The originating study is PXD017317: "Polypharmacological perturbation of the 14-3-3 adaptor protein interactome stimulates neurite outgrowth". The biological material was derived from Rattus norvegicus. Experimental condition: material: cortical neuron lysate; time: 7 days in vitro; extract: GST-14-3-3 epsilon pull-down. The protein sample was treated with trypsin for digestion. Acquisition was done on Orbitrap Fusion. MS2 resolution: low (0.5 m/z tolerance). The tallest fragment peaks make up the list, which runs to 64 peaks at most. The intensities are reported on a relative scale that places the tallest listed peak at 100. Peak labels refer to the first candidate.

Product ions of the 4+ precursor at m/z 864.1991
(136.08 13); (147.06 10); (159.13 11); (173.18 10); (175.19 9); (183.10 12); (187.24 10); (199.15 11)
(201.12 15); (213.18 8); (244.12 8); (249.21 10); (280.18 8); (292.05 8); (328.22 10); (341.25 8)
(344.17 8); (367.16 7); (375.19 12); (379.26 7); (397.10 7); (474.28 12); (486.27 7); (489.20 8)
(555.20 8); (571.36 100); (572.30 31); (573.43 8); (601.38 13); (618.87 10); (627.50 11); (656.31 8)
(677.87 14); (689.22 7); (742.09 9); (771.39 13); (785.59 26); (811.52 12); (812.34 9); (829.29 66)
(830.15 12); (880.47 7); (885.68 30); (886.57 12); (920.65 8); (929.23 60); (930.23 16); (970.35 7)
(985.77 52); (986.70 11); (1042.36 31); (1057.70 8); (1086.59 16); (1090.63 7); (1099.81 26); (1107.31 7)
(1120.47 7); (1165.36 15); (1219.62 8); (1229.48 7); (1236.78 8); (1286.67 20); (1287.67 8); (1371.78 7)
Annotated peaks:
- y1, 175.19
- y3, 474.28
- y4, 571.36
- y10^2, 627.50
- y11^2, 677.87
- y12^2, 742.09
- y13^2, 785.59
- y14^2, 829.29
- y15^2, 885.68
- y16^2, 929.23
- y17^2, 985.77
- y18^2, 1042.36
- y19^2, 1099.81
- y20^2, 1165.36
- y21^2, 1229.48
- b2, 201.12
- b5, 486.27
- b6, 601.38
- b8, 811.52
- b13, 1371.78
- y10-NH3, 1236.78
- y19-H2O^2, 1090.63
- b2-H2O, 183.10
- b9-H2O, 880.47
- a2, 173.18
- a3 or b5^2, 244.12
- imm. W, 159.13
- y4 iso1, 572.30
Peptide call: LSADVDPLSVQMDLLSLSSQTPSLNRDPIWR
Probability correct: 0.99
Next best: none found
Formula: C150H245N41O50S
Calculated monoisotopic mass: 3452.7610 Da
Explained intensity: 64%
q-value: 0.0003
Protein match: Prickle planar cell polarity protein 2 (Prickle2, A0ABK0LLG8)
Neutral mass: 3452.767 Da
Order not shown by the fragments: L1-S2, A3-V5, P7-L8, S9-V10, P22-D27, I29-W30